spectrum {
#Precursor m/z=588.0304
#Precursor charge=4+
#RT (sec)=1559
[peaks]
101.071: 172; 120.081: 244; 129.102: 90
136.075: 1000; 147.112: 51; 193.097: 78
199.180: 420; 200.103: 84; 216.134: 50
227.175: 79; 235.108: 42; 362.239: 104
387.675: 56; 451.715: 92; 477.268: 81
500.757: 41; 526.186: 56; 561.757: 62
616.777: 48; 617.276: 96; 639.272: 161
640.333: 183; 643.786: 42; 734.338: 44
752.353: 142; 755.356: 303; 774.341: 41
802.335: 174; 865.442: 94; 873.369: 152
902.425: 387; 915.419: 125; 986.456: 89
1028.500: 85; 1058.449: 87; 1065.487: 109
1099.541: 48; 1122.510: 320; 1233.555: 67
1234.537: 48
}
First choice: IIGDHTDLYAQGYFDYDSKK
Match confidence: 0.99
Modified residues: none; Molecular formula: C107H153N25O35; Theoretical neutral mass: 2348.0961 Da; Error: -1.5 ppm; Share of listed intensity explained: 78%; Protein: Pyruvate:ferredoxin oxidoreductase (nifJ, A0A4P9C5U9); Organism: Eubacterium maltosivorans; Precursor neutral mass: 2348.092 Da; Order not fixed by the main ion series: G3-D7, S18-K19
Peak labels: immonium Q (101.071), immonium F (120.081), y1-H2O (129.102), immonium Y (136.075), y1 (147.112), a2 (199.180), internal-AQ (200.103), internal-SK (216.134), b2 (227.175), internal-YA (235.108), y3 (362.239), y7++ (451.715), y4 (477.268), y9++ (561.757), y10-H2O++ (616.777), y10-NH3++ (617.276), y5 (640.333), b7 (752.353), y6 (755.356), b8 (865.442), y7 (902.425), b9 (1028.500), y8 (1065.487), b10 (1099.541), y9 (1122.510)

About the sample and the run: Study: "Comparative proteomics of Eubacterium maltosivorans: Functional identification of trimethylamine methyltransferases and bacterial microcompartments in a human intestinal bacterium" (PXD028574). The sample under study is from Eubacterium maltosivorans. The sample: material: cells; medium: basal medium with 2.5 g/L peptone and 2.5 g/L yeast extract; time: late exponential phase. The proteins underwent trypsin digestion. Spectra from Orbitrap Exploris 480, fragmentation method HCD.